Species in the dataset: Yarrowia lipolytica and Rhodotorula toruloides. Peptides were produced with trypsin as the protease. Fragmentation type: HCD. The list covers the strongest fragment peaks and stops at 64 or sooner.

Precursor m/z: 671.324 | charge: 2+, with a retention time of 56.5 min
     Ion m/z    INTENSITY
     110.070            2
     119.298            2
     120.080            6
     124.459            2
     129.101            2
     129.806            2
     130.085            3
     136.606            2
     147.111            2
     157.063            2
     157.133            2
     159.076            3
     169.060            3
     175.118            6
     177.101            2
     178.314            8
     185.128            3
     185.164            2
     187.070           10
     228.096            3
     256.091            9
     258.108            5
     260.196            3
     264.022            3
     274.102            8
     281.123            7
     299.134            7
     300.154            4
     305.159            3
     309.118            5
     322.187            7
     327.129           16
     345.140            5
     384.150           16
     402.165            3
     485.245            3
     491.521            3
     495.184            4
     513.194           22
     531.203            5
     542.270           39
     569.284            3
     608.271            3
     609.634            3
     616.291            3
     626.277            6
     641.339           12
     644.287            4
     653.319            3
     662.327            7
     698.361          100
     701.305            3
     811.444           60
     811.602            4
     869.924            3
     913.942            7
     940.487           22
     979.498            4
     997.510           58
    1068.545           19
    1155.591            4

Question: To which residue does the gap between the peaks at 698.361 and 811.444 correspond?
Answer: The gap equals 113.083 and corresponds to leucine or isoleucine (L/I), which has a residue mass of 113.084.

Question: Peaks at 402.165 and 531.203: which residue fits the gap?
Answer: The spacing of 129.038 matches glutamate (E), whose residue mass is 129.043.

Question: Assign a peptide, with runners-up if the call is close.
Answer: EGSAGEIGVGYFR (99%)

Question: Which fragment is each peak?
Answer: {"y_1+": 175.12, "y_2+": 322.19, "y_3+": 485.25, "y_4+": 542.27, "y_5+": 641.34, "y_6+": 698.36, "y_7+": 811.44, "y_8+": 940.49, "y_9+": 997.51, "y_10+": 1068.55, "b_2+": 187.07, "b_3+": 274.10, "b_4+": 345.14, "b_5+": 402.17, "b_6+": 531.20, "b_7+": 644.29, "b_8+": 701.31, "y_2-NH3+": 305.16, "y_9-H2O+": 979.50, "y_11-H2O++": 569.28, "b_2-H2O+": 169.06, "b_3-H2O+": 256.09, "b_4-H2O+": 327.13, "b_5-H2O+": 384.15, "b_6-H2O+": 513.19, "b_7-H2O+": 626.28, "a_2+": 159.08, "a_7+": 616.29, "int AGE": 258.11, "int GEI": 300.15, "imm F": 120.08}

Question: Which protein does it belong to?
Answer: BY PROTMAP: gi|342318991|gb|EGU10943.1| Splicing factor u2af-associated protein 2 [Rhodotorula glutinis ATCC 204091] (FGENESH: predicted gene_14.164, A0A0K3CP36, Rhodotorula toruloides), residues 1369 to 1381 (not unique: other genes encoding it, 1).